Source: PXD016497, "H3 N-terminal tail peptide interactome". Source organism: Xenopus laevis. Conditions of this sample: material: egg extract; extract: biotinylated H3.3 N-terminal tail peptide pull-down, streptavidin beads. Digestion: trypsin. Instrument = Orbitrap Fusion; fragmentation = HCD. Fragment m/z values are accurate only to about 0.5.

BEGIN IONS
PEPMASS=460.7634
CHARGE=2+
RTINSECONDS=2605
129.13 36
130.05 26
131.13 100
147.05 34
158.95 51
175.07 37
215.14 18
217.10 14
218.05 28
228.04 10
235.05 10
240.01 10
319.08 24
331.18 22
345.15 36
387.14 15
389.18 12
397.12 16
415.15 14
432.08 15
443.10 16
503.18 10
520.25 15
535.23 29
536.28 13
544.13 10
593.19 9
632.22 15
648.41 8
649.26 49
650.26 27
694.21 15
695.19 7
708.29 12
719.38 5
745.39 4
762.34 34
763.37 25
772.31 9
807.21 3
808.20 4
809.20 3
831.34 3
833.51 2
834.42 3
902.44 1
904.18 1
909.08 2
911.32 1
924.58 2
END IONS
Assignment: SALNGFLAK
Confidence in the match: 99%
Modifications: none; Formula: C42H69N11O12; Precursor mass error: -0.5 ppm; Bonds covered: 7 of 8; Observed mass: 919.512 Da; Stretches of unproven order: S1-A2
Peak identities:
ion	m/z
y1	147.05
y2	218.05
y3	331.18
y4++	240.01
y5	535.23
y6	649.26
y7	762.34
b2	158.95
b5	443.10
y1-H2O	129.13
y6-NH3	632.22
y7-NH3	745.39
a2	131.13
a5	415.15
y5 isotope	536.28
y6 isotope	650.26